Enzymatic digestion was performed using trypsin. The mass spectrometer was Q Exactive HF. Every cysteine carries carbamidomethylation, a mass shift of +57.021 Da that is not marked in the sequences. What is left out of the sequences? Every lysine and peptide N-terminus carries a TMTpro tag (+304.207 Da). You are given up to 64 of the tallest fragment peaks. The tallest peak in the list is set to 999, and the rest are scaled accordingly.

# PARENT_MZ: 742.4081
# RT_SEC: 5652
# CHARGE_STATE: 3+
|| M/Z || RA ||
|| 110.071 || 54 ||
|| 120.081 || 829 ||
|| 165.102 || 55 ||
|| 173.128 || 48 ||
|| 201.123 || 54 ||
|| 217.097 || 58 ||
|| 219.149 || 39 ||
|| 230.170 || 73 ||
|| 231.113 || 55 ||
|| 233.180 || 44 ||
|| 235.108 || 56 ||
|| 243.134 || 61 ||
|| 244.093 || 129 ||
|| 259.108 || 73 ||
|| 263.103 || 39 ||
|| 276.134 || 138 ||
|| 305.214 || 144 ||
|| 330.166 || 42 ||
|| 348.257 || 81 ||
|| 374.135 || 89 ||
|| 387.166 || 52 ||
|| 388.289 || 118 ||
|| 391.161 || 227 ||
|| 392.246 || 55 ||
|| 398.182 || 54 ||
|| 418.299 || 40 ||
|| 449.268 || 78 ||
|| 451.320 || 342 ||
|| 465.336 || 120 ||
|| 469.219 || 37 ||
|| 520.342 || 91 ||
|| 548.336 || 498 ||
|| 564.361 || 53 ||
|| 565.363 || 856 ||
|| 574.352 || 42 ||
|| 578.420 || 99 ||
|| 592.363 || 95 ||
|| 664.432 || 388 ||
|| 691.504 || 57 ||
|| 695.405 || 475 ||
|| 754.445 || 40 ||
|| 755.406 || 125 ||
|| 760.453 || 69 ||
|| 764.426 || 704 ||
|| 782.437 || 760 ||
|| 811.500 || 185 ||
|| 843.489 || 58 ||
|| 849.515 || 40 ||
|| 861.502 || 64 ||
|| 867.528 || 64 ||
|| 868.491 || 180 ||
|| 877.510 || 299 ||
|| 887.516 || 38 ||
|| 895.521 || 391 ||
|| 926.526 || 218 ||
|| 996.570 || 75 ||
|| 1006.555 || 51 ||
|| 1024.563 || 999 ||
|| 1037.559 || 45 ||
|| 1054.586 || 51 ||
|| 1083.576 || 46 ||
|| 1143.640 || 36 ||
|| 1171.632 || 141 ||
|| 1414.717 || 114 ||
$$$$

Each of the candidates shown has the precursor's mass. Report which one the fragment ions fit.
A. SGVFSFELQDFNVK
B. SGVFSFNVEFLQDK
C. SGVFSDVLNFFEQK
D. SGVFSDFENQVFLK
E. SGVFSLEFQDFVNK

SGVFSLEFQDFVNK, candidate E.

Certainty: secure, 99%
Peak labels: imm(F) (120.08), int. SL-28 (173.13), int. SL (201.12), int. FS-18 (217.10), int. FS (235.11), int. LE (243.13), int. QD (244.09), int. DF (263.10), int. FQ (276.13), cleaved tag (305.21), int. SLE (330.17), int. FQD (391.16), b1 (392.25), b2 (449.27), y1 (451.32), a3 (520.34), b3 (548.34), y2 (565.36), y3 (664.43), b4 (695.41), a5 (754.45), b5-18 (764.43), b5 (782.44), y4 (811.50), a6 (867.53), b6-18 (877.51), b6 (895.52), y5 (926.53), a7 (996.57), b7-18 (1006.56), b7 (1024.56), y6-17 (1037.56), y6 (1054.59), a8 (1143.64), b8 (1171.63), b10 (1414.72)